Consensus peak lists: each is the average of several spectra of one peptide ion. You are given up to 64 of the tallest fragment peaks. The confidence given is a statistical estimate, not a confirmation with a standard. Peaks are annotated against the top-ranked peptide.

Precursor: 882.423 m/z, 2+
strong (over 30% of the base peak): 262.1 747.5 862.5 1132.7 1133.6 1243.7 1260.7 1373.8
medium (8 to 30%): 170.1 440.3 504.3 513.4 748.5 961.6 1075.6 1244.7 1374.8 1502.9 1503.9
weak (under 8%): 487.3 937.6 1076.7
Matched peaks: 513.4: y4+, 747.5: y6+, 862.5: y7+, 961.6: y8+, 1075.6: y9+, 1132.7: y10+, 1260.7: y11+, 1373.8: y12+, 1502.9: y13+, 262.1: b2+, 504.3: b4+, 1243.7: y11-NH3+, 487.3: b4-NH3+, 748.5: y6+ M+1, 1076.7: y9+ M+1, 1133.6: y10+ M+1, 1244.7: y11-NH3+ M+1, 1374.8: y12+ M+1, 1503.9: y13+ M+1
Possible peptides:
* NM[+15.9949]ELQGNVDFSLPQR (confident)
PTMs: oxidation on M2
Matched intensity: 96%
Bond coverage: 9 of 14
Residues whose order the peaks leave open: N1-M2, F10-S11, L12-R15

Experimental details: The sample comes from Zea mays. Note that fragmentation was by HCD. Expect fragment mass errors of up to 0.5 m/z.